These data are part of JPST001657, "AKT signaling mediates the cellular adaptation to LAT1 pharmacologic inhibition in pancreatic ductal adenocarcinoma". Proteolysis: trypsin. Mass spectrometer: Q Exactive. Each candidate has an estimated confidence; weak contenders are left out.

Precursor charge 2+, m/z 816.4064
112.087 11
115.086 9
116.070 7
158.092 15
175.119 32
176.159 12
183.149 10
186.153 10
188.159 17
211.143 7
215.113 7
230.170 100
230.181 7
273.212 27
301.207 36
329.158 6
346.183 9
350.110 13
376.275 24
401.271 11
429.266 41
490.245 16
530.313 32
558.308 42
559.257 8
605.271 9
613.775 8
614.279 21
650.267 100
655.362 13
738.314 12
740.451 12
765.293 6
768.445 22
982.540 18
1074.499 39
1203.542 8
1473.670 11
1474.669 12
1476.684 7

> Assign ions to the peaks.
175.119 y1 +R
346.183 y4 +GGG
650.267 y7 +GC(cam)S
765.293 y8 +D
1074.499 y11 +PLV
1203.542 y12 +E
301.207 b1 +(tmt)-A
429.266 b2 +Q
558.308 b3 +E
655.362 b4 +P
768.445 b5 +L
982.540 b7 +VD
158.092 y1-NH3
215.113 y2-NH3
329.158 y4-NH3
273.212 a1
401.271 a2
530.313 a3
740.451 a5
183.149 internal PL-CO
211.143 internal PL
112.087 Imm-R-NH3
230.170 tag ion

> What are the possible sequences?
(tmt)-AQEPLVDGC(cam)SGGGR [very strong]

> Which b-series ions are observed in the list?
b1, b2, b3, b4, b5 and b7.

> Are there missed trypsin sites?
No missed sites.

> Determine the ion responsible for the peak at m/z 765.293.
m/z 765.293 is identified as y8, representing the last 8 residues (DGCSGGGR), charge 1+.

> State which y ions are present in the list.
y1, y4, y7, y8, y11 and y12.